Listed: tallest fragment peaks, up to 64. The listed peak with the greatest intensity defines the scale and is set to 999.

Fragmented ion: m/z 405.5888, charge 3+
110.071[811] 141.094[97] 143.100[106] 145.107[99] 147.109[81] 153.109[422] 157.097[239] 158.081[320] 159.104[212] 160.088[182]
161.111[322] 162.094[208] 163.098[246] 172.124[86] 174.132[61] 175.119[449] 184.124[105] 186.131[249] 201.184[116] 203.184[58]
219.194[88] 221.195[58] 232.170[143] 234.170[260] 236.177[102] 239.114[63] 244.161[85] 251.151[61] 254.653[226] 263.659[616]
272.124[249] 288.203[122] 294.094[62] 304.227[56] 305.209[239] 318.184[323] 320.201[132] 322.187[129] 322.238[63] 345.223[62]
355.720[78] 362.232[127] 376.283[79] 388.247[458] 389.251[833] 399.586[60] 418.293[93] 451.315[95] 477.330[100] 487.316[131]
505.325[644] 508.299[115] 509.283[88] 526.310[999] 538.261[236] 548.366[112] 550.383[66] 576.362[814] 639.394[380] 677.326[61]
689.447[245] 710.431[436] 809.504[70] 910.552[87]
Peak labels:
immonium H 110.071
y1 175.119
internal-HT 239.114
internal-LH 251.151
y4-H2O++ 254.653
y4++ 263.659
y2 288.203
y5++ 320.201
internal-ALH 322.187
y6++ 355.720
y3 389.251
precursor-H2O+++ 399.586
a2 477.330
b2-H2O 487.316
b2 505.325
y4-H2O 508.299
y4-NH3 509.283
y4 526.310
a3 548.366
b3 576.362
y5 639.394
b4 689.447
y6 710.431
y7 809.504
Likeliest peptide: [iTRAQ8plex]-TVALHTIR, probability 99%
PTMs: an iTRAQ 8-plex tag on the N-terminus | Elemental formula: C47[13C]7H95N16[15N]O14 | Monoisotopic mass: 1213.7450 Da | Backbone bonds with an ion: 7 of 7 | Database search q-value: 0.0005 | Protein: TAP42-like protein (PHATRDRAFT_43438, B7FS86) | Protein's organism: Phaeodactylum tricornutum | Measured neutral mass: 1213.745 Da | Order not fixed by the main ion series: none

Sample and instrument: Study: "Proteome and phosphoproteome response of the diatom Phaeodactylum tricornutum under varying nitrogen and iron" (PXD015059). Species: Phaeodactylum tricornutum. Experimental condition: material: cells. The digestion used trypsin. The instrument in this experiment was LTQ Orbitrap Velos.